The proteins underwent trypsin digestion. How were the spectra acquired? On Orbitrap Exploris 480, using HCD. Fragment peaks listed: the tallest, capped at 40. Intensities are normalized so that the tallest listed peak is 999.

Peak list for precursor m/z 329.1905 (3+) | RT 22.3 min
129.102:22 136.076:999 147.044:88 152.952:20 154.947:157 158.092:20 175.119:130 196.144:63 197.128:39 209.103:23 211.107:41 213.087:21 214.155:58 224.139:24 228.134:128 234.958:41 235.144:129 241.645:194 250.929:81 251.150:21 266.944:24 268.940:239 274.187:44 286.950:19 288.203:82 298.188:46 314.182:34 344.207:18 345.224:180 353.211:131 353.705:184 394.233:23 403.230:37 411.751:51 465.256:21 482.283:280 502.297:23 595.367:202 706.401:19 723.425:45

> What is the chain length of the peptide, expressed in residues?
8 amino acid residues.

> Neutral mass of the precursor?
That works out to 984.550 Da: (m/z − 1.00728) × 3.

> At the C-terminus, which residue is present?
R = arginine.

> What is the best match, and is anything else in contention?
YVQIHAVR
Estimated probability: 0.99

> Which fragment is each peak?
{"136.076": "imm(Y)", "158.092": "y1-NH3", "175.119": "y1", "209.103": "internal-HA", "228.134": "internal-VQ", "235.144": "a2", "241.645": "y4++", "251.150": "internal-IH", "274.187": "y2", "298.188": "y5++", "345.224": "y3", "353.705": "y6-NH3++", "411.751": "y7++", "465.256": "y4-NH3", "482.283": "y4", "595.367": "y5", "706.401": "y6-NH3", "723.425": "y6"}

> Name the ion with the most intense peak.
The identity of the m/z 136.076 peak is imm(Y): the immonium ion of tyrosine.